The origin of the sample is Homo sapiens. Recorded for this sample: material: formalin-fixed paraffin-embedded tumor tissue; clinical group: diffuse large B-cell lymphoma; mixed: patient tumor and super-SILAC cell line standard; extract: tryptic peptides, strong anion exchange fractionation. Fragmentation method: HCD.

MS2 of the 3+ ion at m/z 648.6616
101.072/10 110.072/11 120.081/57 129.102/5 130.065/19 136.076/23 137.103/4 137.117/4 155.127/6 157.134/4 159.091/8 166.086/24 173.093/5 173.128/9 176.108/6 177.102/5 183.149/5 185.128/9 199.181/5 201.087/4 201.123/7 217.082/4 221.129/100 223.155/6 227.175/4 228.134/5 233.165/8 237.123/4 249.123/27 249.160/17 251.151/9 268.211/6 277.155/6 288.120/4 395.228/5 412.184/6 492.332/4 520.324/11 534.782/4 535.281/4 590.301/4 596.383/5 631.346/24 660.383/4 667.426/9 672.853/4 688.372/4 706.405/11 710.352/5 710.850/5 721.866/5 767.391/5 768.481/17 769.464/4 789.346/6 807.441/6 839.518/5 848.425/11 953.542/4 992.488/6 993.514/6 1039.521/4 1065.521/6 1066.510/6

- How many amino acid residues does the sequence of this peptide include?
  It has 17 residues.

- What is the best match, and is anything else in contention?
  TFYIAEQVSHHPPISAF
Est. probability: 99%
Not ruled out: none in contention

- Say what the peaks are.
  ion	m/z
Imm-Q	101.07
Imm-H	110.07
Imm-F	120.08
Imm-Y	136.08
internal IA-CO	157.13
y1	166.09
internal AE-CO	173.09
internal IS-CO	173.13
internal IA	185.13
internal AE	201.09
internal IS	201.12
a2	221.13
internal QV	228.13
y2	237.12
b2	249.12
internal YI-CO	249.16
internal YI	277.16
internal PPIS	395.23
b3	412.18
y6	631.35
y13++	710.35
y13++ isotope	710.85
y15++	848.43
y9	992.49
b9	1039.52

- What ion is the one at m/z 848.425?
  m/z: 848.425 | Ion: y15++ | Description: the last 15 residues (YIAEQVSHHPPISAF), charge 2+

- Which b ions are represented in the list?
  b2, b3 and b9.

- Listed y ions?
  y1, y2, y6, y9, y13 and y15.